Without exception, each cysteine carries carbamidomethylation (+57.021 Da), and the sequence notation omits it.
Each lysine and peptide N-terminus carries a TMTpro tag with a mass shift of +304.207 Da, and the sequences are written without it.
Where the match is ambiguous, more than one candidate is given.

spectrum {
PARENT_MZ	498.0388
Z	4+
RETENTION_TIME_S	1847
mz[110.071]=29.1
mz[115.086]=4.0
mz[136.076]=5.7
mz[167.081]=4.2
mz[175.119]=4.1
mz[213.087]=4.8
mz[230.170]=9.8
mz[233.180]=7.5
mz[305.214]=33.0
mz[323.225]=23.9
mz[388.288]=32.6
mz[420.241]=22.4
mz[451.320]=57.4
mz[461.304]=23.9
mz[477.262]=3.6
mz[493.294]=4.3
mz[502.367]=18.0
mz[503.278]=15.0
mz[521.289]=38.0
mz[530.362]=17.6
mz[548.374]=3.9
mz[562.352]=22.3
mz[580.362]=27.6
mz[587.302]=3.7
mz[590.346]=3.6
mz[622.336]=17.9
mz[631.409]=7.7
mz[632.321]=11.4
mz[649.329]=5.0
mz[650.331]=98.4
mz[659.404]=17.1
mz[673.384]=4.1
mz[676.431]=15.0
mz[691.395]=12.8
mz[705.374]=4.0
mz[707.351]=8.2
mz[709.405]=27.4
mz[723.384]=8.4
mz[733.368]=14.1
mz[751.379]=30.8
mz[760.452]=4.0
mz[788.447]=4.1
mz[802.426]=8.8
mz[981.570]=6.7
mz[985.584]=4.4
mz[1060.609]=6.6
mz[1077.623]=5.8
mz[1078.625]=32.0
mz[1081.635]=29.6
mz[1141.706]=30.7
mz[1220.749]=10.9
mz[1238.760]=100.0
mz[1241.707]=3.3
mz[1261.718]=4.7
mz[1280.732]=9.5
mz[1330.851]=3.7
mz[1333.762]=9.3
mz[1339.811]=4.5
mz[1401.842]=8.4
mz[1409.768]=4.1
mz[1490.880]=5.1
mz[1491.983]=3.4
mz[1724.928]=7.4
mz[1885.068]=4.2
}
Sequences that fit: {"DTETPKEEK": 0.99}
Modifications: only the fixed ones
Formula: C68[13C]21H148N14[15N]6O29
Calculated mass: 1988.1248 Da
Explained intensity: 66%
Cleavages seen: 8 of 8
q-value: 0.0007
Protein's organism: Rattus norvegicus
Neutral mass: 1988.126 Da
What each peak is:
whole tag: 305.21
b1: 420.24
y1: 451.32
a2: 493.29
internal PK-CO: 502.37
b2-H2O: 503.28
b2: 521.29
internal PK: 530.36
y2-H2O: 562.35
y2: 580.36
a3: 622.34
internal TPK: 631.41
b3-H2O: 632.32
b3: 650.33
internal PKE: 659.40
y3-H2O: 691.40
y3: 709.41
a4: 723.38
b4-H2O: 733.37
b4: 751.38
internal ETPK: 760.45
internal PKEE: 788.45
y4: 1141.71
y5-H2O: 1220.75
y5: 1238.76
b6: 1280.73
y6: 1339.81
b7: 1409.77

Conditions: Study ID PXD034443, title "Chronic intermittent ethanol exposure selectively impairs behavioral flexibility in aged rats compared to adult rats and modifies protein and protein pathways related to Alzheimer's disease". Species: Rattus norvegicus. Experimental condition: material: hippocampus; time: aged (70 weeks old at start); tmt mix: ethanol gavage and water gavage rats; fraction: 19. The protease used was trypsin. Mass spectrometer: Q Exactive HF.